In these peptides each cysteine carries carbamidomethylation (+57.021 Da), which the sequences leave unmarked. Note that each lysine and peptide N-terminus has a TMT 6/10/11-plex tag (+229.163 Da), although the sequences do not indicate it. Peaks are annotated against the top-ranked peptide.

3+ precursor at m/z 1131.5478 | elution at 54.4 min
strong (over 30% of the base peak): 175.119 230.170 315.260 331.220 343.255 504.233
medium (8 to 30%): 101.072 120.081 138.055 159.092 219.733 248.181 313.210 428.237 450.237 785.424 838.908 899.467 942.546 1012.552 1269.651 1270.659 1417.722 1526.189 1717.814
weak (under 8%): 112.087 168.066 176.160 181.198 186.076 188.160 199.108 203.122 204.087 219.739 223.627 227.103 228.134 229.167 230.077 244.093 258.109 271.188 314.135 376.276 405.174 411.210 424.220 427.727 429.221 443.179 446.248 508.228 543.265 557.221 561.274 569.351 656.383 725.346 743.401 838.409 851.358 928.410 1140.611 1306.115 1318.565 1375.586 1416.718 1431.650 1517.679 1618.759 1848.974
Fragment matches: 175.12 y1 +R, 331.22 y2 +R, 446.25 y3 +D, 223.63 y3²⁺, 561.27 y4 +D, 504.23 y8²⁺, 838.41 y15²⁺, 343.26 b1 +L, 569.35 b3 +PE, 656.38 b4 +S, 785.42 b5 +E, 899.47 b6 +N, 1012.55 b7 +L, 1140.61 b8 +Q, 1269.65 b9 +E, 1416.72 b10 +F, 313.21 y2-H2O, 428.24 y3-H2O, 429.22 y3-NH3, 543.27 y4-H2O, 1318.57 y12-NH3, 1431.65 y13-NH3, 315.26 a1, 199.11 int. PE-CO, 227.10 int. PE, 228.13 int. NL, 230.08 int. DN, 244.09 int. EN, 258.11 int. QE, 314.14 int. PES, 405.17 int. QEF, 443.18 int. PESE, 557.22 int. PESEN, 101.07 immonium Q, 112.09 immonium R-NH3, 120.08 immonium F, 159.09 immonium W, 230.17 intact tag, 838.91 y15²⁺ isotope, 1270.66 b9 isotope
Best hit: LPESENLQEFWDNLIGGVDMVTDDDRR
Posterior probability: 0.99
Calculated mass: 3391.6193 Da
Precursor error: +0.7 ppm
Bonds covered: 15 of 26
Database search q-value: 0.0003
From protein: Fatty acid synthase (FASN, P49327)
Residues: 13-39
Protein's organism: Homo sapiens
Measured neutral mass: 3391.622 Da
Residues whose order the peaks leave open: P2-E3, W11-D12, N13-D19, M20-D23

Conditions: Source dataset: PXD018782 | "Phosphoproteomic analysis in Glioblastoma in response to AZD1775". The specimen is from Homo sapiens. Digestion was done with trypsin. For these spectra the fragmentation method was HCD.